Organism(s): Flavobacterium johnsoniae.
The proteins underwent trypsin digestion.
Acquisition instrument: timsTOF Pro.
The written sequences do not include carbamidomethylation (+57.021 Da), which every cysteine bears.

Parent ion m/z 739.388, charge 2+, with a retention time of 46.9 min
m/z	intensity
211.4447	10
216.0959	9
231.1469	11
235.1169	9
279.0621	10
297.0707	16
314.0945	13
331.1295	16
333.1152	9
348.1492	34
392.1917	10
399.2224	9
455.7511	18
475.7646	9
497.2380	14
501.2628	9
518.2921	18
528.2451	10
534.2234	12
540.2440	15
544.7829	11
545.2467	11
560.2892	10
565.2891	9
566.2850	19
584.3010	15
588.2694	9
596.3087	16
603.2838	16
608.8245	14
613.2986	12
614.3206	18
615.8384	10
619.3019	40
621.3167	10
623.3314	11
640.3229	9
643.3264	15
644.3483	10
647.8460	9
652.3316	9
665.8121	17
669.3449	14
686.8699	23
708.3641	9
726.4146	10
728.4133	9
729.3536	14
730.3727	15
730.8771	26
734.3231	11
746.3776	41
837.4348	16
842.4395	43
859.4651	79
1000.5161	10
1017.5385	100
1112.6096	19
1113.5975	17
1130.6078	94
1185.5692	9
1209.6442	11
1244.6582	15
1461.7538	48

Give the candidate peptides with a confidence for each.
- FKEINNLGTINQS - 99%

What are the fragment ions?
348.1492 [y3+] | 619.3019 [y6+] | 518.2921 [b4+] | 746.3776 [b6+] | 859.4651 [b7+] | 1017.5385 [b9+] | 1130.6078 [b10+] | 1244.6582 [b11+] | 686.8699 [b12++] | 216.0959 [y2-H2O+] | 331.1295 [y3-NH3+] | 545.2467 [y5-NH3+] | 1185.5692 [y11-NH3+] | 501.2628 [b4-NH3+] | 614.3206 [b5-H2O+] | 729.3536 [b6-NH3+] | 842.4395 [b7-NH3+] | 1000.5161 [b9-NH3+] | 1112.6096 [b10-H2O+] | 1113.5975 [b10-NH3+] | 730.3727 [precursor-H2O++] | 730.8771 [precursor-NH3++]

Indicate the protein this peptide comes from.
Transporter (SAMN05444388_102590, A0A1M5JLB0), residues 168 to 180 (other genes whose proteins hold it: 1).

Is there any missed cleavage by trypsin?
Missed cleavage count: 1; located after K2.

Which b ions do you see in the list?
b4, b6, b7, b9, b10, b11 and b12.

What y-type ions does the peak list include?
y3 and y6.